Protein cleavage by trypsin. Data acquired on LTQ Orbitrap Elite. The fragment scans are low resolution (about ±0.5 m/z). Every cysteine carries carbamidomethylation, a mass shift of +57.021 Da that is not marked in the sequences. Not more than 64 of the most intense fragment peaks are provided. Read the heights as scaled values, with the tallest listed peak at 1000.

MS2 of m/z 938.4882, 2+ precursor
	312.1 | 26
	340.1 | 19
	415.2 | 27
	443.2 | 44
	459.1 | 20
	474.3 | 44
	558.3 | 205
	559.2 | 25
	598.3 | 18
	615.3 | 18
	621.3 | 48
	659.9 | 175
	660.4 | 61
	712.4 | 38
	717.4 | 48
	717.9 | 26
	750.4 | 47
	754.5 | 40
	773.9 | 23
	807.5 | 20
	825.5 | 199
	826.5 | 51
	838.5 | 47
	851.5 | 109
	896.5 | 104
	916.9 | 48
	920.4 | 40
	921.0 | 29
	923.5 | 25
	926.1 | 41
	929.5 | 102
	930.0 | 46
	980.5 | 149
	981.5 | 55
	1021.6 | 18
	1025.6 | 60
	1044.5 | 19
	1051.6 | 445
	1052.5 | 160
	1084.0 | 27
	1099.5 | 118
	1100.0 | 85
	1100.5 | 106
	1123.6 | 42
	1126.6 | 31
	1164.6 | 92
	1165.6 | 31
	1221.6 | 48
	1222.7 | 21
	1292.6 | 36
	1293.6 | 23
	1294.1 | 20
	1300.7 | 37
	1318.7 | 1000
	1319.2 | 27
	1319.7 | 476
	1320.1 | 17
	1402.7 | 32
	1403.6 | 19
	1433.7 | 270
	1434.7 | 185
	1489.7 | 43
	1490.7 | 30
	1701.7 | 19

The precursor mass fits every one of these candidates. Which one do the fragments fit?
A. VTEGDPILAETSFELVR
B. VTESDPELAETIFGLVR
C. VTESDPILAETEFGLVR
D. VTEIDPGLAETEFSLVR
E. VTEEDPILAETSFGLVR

Answer: D
b and y ions with a match: 14 for A, 4 for B, 6 for C, 24 for D and 5 for E.

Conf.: 0.99
Ion assignments: 1318.7 y(12) | 1051.6 y(9) | 1433.7 y(13) | 558.3 b(5) | 825.5 b(8) | 1434.7 y(13) iso1 | 659.9 y(12)(2+) | 1052.5 y(9) iso1 | 980.5 y(8) | 851.5 y(7) | 896.5 b(9) | 929.5 p-18(2+) | 1164.6 y(10) | 1025.6 b(10) | 981.5 y(8) iso1 | 826.5 b(8) iso1 | 1221.6 y(11) | 621.3 y(5) | 717.4 y(13)(2+) | 838.5 y(15)(2+) | 750.4 y(6) | 474.3 y(4) | 443.2 b(4) | 1489.7 b(14) | 712.4 b(7) | 1300.7 y(12)-18 | 1402.7 b(13) | 1165.6 y(10) iso1 | 1126.6 b(11) | 1490.7 b(14) iso1 | 415.2 a(4) | 312.1 b(3)-18 | 559.2 b(5) iso1 | 773.9 y(14)(2+) | 1222.7 y(11) iso1 | 807.5 b(8)-18 | 1403.6 b(13) iso1